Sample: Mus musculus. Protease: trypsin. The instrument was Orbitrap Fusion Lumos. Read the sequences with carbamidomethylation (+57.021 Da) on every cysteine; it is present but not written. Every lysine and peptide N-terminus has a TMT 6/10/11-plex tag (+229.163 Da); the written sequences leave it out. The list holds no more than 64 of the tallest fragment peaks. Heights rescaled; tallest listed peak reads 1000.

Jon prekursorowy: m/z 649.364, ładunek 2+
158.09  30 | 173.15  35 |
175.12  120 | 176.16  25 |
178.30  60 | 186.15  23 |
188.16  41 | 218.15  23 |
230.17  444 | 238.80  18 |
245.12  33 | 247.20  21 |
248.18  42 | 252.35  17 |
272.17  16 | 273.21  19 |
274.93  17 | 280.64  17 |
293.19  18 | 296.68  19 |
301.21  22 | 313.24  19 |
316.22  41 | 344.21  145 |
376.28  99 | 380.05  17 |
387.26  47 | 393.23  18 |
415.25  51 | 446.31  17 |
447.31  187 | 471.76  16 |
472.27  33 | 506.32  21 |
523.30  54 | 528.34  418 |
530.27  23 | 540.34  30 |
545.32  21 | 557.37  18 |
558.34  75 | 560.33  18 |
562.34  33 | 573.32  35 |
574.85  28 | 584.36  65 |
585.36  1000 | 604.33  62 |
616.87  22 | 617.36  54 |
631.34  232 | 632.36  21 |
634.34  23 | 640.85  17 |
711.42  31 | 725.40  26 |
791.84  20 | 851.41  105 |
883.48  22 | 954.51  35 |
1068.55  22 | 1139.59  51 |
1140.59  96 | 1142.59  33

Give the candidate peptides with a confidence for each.
#1 NAGTYDAK: very high, 99%

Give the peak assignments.
230.17 tag ion | 316.22 a1 | 344.21 b1 | 376.28 y1 | 387.26 a2 | 415.25 b2 | 447.31 y2 | 472.27 b3 | 545.32 a4 | 562.34 y3 | 573.32 b4 | 640.85 precursor-17^2 | 725.40 y4 | 851.41 b6 | 883.48 y6 | 954.51 y7

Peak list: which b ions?
b1, b2, b3, b4 and b6.

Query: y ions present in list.
y1, y2, y3, y4, y6 and y7.